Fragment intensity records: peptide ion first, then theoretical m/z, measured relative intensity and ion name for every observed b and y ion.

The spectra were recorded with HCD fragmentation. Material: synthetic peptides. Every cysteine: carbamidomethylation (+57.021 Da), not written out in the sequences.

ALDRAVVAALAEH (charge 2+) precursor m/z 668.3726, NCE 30
156.077  100 y1
185.128  2 b2
285.119  24 y2
356.156  21 y3
363.219  1 b7²⁺
398.737  5 b8²⁺
434.256  14 b9²⁺
456.257  4 b4
469.241  7 y4
490.798  7 b10²⁺
518.799  8 y10²⁺
526.317  5 b11²⁺
540.278  5 y5
611.315  6 y6
626.362  5 b6
710.383  4 y7
725.430  6 b7
796.468  9 b8
867.505  28 b9
880.489  2 y9
980.589  23 b10
1051.626  33 b11
1180.668  71 b12

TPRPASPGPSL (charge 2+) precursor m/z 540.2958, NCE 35
132.102  5 y1
199.108  1 b2
219.134  8 y2
305.669  2 b6²⁺
316.187  42 y3
354.195  2 b7²⁺
355.209  14 b3
373.208  10 y4
382.706  8 b8²⁺
431.233  6 b9²⁺
470.261  36 y5
474.749  4 b10²⁺
523.299  10 b5
557.293  3 y6
610.331  75 b6
707.383  2 b7
725.383  1 y8
764.405  100 b8
881.484  2 y9
948.490  5 b10

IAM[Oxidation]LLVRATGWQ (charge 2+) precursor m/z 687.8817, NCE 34
147.076  100 y1
185.128  37 b2
332.164  86 b3
333.156  20 y2
390.177  4 y3
407.254  1 b7²⁺
445.248  26 b4
491.225  4 y4
558.332  7 b5
562.262  2 y5
657.400  1 b6
718.363  42 y6
813.502  7 b7
817.432  81 y7
884.539  6 b8
930.516  73 y8
985.586  12 b9
1042.608  21 b10
1043.600  69 y9
1190.635  11 y10
1228.687  12 b11
1261.672  7 y11